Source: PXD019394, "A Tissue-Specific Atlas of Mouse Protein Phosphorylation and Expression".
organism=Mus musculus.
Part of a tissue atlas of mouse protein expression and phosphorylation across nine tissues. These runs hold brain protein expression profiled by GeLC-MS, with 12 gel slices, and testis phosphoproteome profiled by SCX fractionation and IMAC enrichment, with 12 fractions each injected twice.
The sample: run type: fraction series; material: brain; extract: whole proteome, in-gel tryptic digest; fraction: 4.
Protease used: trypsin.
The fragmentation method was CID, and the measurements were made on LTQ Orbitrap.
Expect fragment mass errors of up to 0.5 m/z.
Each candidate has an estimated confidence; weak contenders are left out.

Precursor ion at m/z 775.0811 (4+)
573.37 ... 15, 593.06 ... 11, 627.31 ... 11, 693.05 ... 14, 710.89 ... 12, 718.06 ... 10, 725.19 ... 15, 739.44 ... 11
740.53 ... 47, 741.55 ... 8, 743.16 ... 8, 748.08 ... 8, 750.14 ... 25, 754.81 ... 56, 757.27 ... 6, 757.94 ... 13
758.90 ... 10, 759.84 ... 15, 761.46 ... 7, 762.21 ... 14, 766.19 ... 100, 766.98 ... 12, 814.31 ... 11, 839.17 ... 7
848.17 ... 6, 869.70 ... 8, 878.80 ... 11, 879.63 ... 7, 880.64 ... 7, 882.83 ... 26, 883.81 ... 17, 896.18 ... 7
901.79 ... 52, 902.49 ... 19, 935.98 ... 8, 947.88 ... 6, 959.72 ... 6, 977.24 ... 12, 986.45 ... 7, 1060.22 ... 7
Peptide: EAGHGPGKDEM[+15.9949]TDEELAEGEEEIDHAER as its M+1 isotope
Probability: 0.40
Close rivals: something else, 0.60
Peak identities: 901.79 = y24+++; 740.53 = y6; 882.83 = y23+++; 693.05 = y12++; 627.31 = y5; 814.31 = y14++; 593.06 = y10++; 878.80 = y15++; 869.70 = y7 or y15-H2O++; 935.98 = y16++; 741.55 = y6 isotope; 986.45 = y17++; 1060.22 = y18++